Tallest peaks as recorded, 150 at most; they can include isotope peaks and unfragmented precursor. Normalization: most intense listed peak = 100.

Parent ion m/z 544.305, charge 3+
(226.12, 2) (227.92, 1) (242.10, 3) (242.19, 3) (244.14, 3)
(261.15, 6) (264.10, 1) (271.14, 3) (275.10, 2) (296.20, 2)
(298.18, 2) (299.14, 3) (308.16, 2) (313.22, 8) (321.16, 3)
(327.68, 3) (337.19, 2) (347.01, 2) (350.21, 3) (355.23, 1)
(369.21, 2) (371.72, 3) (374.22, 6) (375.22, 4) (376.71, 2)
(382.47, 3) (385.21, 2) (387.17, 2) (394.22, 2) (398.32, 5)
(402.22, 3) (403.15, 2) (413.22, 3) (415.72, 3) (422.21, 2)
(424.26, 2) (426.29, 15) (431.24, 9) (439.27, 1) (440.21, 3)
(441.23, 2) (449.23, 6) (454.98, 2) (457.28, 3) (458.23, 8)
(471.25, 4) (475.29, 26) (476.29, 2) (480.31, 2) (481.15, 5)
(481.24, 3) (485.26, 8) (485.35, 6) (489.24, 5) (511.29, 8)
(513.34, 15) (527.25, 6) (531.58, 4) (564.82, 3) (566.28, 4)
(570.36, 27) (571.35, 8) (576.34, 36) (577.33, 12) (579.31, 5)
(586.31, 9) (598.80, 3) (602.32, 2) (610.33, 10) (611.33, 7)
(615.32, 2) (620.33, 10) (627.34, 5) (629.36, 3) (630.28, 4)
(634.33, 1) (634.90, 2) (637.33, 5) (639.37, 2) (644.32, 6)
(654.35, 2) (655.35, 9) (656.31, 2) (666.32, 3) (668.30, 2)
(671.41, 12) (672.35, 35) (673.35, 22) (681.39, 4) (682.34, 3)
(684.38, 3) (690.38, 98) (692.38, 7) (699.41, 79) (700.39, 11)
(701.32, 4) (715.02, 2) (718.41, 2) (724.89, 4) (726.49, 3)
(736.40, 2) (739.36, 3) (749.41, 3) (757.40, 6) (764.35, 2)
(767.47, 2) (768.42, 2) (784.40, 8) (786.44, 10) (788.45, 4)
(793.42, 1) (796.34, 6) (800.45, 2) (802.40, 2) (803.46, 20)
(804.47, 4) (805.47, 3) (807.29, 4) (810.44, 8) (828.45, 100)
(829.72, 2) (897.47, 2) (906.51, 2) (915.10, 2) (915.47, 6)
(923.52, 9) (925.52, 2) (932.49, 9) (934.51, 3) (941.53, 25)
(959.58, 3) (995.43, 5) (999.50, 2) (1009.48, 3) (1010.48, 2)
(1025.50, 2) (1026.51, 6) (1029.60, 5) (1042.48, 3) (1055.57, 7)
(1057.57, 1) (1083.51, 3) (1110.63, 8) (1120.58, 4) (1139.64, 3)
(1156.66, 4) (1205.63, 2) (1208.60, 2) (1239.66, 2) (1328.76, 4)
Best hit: KLALSGEELNTTINK
How sure: secure
Chemical formula: C70H123N19O25
Calculated mass: 1629.8938 Da
Intensity explained: 52%
Bond coverage: 9 of 14
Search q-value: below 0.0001
Order not fixed by the main ion series: K1-L2, L4-S5, T12-K15
Peak labels: 242.19 b2; 296.20 b3-NH3; 313.22 b3; 350.21 b7 2+; 403.15 internal SGEE; 457.28 y4-H2O; 458.23 internal ELNT; 475.29 y4; 476.29 y4 isotope; 485.35 a5; 513.34 b5; 570.36 b6; 576.34 y5; 620.33 b12-H2O 2+; 671.41 a7; 681.39 b7-H2O; 690.38 y6; 699.41 b7; 786.44 y7-NH3; 800.45 a8; 803.46 y7; 804.47 y7 isotope; 805.47 y7 2nd isotope; 810.44 b8-H2O; 828.45 b8; 915.47 y8-NH3; 923.52 b9-H2O; 941.53 b9; 1055.57 b10; 1239.66 b12-H2O

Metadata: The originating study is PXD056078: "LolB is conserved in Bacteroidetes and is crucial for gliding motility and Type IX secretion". The sample comes from Flavobacterium johnsoniae. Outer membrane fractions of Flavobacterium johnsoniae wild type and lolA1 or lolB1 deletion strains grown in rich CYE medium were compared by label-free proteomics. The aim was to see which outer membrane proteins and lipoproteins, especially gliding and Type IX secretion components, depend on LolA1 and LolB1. The digest was prepared with trypsin. For these measurements the instrument was timsTOF Pro.